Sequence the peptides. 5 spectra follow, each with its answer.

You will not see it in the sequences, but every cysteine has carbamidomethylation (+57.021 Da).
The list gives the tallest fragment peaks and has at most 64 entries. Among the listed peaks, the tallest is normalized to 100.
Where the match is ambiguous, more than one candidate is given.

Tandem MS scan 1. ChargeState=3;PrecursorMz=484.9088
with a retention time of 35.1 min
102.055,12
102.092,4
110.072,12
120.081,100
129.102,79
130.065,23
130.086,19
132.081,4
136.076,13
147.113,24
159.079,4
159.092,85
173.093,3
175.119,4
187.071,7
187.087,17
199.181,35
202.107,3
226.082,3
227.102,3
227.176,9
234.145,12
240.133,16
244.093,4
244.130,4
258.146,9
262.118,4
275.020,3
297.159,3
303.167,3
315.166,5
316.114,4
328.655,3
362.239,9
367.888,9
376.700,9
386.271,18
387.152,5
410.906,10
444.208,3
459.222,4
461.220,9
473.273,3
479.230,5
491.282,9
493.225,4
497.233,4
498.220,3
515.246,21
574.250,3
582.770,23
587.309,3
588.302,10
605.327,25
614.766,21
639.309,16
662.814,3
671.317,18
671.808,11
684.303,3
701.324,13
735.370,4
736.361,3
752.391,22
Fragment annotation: y1 at 147.113 | y2 at 234.145 | y3 at 362.239 | y4 at 491.282 | y5 at 605.327 | y5++ at 303.167 | y6 at 752.391 | y6++ at 376.700 | y11++ at 662.814 | b2 at 244.130 | b3 at 315.166 | b4 at 444.208 | b5 at 515.246 | b6 at 701.324 | y1-H2O at 129.102 | y1-NH3 at 130.086 | y4-H2O at 473.273 | y5-H2O at 587.309 | y5-NH3 at 588.302 | y6-NH3 at 735.370 | y7-NH3++ at 461.220 | b2-NH3 at 227.102 | b3-H2O at 297.159 | b5-H2O at 497.233 | b5-NH3 at 498.220 | b6-NH3 at 684.303 | p-NH3+++ at 479.230 | int DA at 187.071 | int NE-H2O at 226.082 | int EK-H2O at 240.133 | int NE at 244.093 | int EK at 258.146 | int FN at 262.118 | int DAE at 316.114 | int DAEA at 387.152 | int NEKS at 459.222 | E immonium at 102.055 | F immonium at 120.081 | W immonium at 159.092
Best hit: KDAEAWFNEKSK
Assignment confidence: 99%
Other contenders: n/a
Modifications: none | Elemental formula: C65H97N17O21 | Precursor neutral mass: 1451.705 Da

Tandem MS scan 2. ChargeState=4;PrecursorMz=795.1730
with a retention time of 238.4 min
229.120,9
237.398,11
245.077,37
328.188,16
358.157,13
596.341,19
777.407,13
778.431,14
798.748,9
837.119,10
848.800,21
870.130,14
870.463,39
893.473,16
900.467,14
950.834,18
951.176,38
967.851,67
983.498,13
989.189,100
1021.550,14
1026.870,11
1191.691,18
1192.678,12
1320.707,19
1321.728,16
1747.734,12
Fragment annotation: y7 at 893.473 | y8 at 1021.550 | y10 at 1191.691 | y10++ at 596.341 | y11 at 1320.707 | y20+++ at 798.748 | y22+++ at 870.130 | y24+++ at 950.834 | y25+++ at 989.189 | y26+++ at 1026.870 | b3 at 328.188 | int LD at 229.120 | int DE at 245.077 | y22+++ M+1 at 870.463 | y24+++ M+1 at 951.176
Best hit: VLDELTLARTDLEM[+15.9949]QIEGLKEELAYLR
Assignment confidence: 90%
Other contenders: n/a
Modifications: oxidation on M14 | Elemental formula: C139H233N35O47S | Precursor neutral mass: 3176.663 Da

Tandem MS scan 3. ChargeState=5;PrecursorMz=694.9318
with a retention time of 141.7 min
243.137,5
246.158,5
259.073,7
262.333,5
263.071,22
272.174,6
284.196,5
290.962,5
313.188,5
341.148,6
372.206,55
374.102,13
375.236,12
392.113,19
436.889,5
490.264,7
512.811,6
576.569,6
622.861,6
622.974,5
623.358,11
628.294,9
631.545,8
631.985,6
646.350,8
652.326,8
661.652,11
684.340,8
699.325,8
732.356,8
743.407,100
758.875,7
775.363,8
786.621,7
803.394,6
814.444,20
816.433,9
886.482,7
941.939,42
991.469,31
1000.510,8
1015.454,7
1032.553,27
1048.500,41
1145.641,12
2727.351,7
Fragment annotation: y3 at 375.236 | y4 at 490.264 | y6 at 646.350 | y7 at 743.407 | y7++ at 372.206 | y8 at 814.444 | y10 at 1000.510 | b11++ at 684.340 | b17++ at 941.939 | b17+++ at 628.294 | b18++ at 991.469 | b19++ at 1048.500 | b19+++ at 699.325 | b20+++ at 732.356 | b21+++ at 775.363 | y20-NH3++ at 1015.454 | int M[+15.9949]D at 263.071 | int VNV at 313.188 | int EM[+15.9949]D-H2O at 374.102 | int EM[+15.9949]D at 392.113
Best hit: KNHEEEM[+15.9949]LALRGQTGGDVNVEM[+15.9949]DAAPGVDLSR
Assignment confidence: 90%
Other contenders: n/a
Modifications: oxidation on M7 and oxidation on M22 | Elemental formula: C141H232N44O54S2 | Precursor neutral mass: 3469.623 Da

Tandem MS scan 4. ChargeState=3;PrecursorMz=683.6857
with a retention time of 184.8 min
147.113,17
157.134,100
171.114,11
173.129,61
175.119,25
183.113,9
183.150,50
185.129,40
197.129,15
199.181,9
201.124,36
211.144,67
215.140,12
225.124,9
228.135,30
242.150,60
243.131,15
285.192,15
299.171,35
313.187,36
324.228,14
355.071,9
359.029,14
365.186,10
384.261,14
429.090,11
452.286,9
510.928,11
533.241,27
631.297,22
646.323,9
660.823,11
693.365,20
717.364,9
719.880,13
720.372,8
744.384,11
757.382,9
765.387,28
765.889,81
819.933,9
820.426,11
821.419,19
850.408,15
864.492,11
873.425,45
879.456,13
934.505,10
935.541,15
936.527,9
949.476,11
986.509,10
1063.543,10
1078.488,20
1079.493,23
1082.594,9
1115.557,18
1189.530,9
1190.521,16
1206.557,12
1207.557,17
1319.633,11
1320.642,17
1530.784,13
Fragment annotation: y1 at 147.113 | y3 at 365.186 | y6 at 693.365 | y7 at 821.419 | y8 at 934.505 | y9 at 1063.543 | b5 at 631.297 | b6 at 744.384 | b7 at 873.425 | b8 at 986.509 | b9 at 1115.557
Best hit: RTMQNLEIELQSQLSMK
Assignment confidence: 90%
Other contenders: n/a
Modifications: none | Elemental formula: C85H149N25O29S2 | Precursor neutral mass: 2048.035 Da

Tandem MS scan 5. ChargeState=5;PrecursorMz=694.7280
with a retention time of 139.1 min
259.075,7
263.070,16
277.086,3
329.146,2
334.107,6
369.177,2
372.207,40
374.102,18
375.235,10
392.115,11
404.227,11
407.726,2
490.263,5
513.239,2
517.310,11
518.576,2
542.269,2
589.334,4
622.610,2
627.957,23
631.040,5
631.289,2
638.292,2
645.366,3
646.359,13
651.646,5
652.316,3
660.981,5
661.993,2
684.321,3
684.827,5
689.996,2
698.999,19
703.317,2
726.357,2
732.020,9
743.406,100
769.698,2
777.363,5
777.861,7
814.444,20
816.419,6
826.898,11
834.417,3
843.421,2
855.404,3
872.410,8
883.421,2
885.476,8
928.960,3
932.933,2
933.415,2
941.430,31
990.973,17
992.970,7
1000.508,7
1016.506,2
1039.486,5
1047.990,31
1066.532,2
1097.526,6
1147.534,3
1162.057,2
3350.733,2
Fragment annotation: y3 at 375.235 | y4 at 490.263 | y5 at 589.334 | y6 at 646.359 | y7 at 743.406 | y7++ at 372.207 | y8 at 814.444 | y8++ at 407.726 | y9 at 885.476 | y10 at 1000.508 | y11 at 1147.534 | b5 at 638.292 | b11++ at 684.827 | b13++ at 777.363 | b13+++ at 518.576 | b14++ at 826.898 | b15++ at 855.404 | b17++ at 941.430 | b17+++ at 627.957 | b18++ at 990.973 | b18+++ at 660.981 | b19++ at 1047.990 | b19+++ at 698.999 | b20++ at 1097.526 | b20+++ at 732.020 | b21++ at 1162.057 | y17-NH3++ at 872.410 | b17-NH3++ at 932.933 | b19-NH3++ at 1039.486 | int EM[+15.9949]-H2O at 259.075 | int M[+15.9949]D at 263.070 | int EM[+15.9949] at 277.086 | int DVN at 329.146 | int M[+15.9949]DA at 334.107 | int PGVD at 369.177 | int EM[+15.9949]D-H2O at 374.102 | int EM[+15.9949]D at 392.115 | b13++ M+1 at 777.861
Best hit: KNHEEEM[+15.9949]NALRGQVGGDVNVEM[+15.9949]DAAPGVDLSR
Assignment confidence: 99%
Other contenders: n/a
Modifications: oxidation on M7 and oxidation on M22 | Elemental formula: C140H229N45O54S2 | Precursor neutral mass: 3468.604 Da

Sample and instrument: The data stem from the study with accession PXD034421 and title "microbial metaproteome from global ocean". Taxonomy: Escherichia coli. The digesting enzyme was trypsin. Instrument: Q Exactive.